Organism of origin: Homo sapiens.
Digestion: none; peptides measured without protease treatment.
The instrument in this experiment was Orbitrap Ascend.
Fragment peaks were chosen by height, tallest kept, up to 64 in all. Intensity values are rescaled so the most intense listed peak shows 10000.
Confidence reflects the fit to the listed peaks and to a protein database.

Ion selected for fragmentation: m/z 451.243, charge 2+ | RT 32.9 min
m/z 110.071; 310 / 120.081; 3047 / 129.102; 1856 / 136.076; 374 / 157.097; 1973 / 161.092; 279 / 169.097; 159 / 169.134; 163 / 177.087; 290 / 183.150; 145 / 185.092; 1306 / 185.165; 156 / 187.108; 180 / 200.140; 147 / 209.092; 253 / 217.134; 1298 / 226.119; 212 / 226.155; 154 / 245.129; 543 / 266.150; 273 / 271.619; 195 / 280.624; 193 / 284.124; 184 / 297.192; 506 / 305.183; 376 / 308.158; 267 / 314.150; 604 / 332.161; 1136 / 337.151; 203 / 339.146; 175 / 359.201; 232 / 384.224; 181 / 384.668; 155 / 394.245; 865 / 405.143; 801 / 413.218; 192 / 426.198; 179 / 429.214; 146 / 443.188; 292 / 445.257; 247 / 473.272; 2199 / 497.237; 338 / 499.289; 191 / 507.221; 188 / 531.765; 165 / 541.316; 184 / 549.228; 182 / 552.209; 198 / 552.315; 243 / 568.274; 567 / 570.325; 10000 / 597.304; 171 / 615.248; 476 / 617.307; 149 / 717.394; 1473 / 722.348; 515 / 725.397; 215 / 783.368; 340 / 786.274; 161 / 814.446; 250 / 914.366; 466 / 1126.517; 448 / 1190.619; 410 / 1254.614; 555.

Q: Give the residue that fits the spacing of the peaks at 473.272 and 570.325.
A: For a gap of 97.053, the match is proline (P), with residue mass 97.053.

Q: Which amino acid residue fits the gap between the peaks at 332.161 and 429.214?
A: A gap of 97.053 fits proline (P), residue mass 97.053.

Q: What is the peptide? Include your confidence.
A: SPFPPAKSA
Estimated probability: 0.99

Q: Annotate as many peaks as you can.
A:
  570.325 y6
  120.081 immonium F
  473.272 y5
  157.097 a2
  717.394 y7
  185.092 b2
  217.134 PF-CO internal
  332.161 b3
  394.245 PPAK internal
  314.150 b3-H2O
  245.129 PF internal
  297.192 PAK internal
  305.183 y3
  177.087 y2
  266.150 PPA internal
  814.446 y8
  552.315 y6-H2O
  359.201 y7 2+
  725.397 b7
  413.218 FPPA internal
  384.224 PAKS internal
  597.304 b6
  169.097 PA internal
  200.140 AK internal
  429.214 b4

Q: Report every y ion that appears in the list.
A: y2, y3, y5, y6, y7 and y8.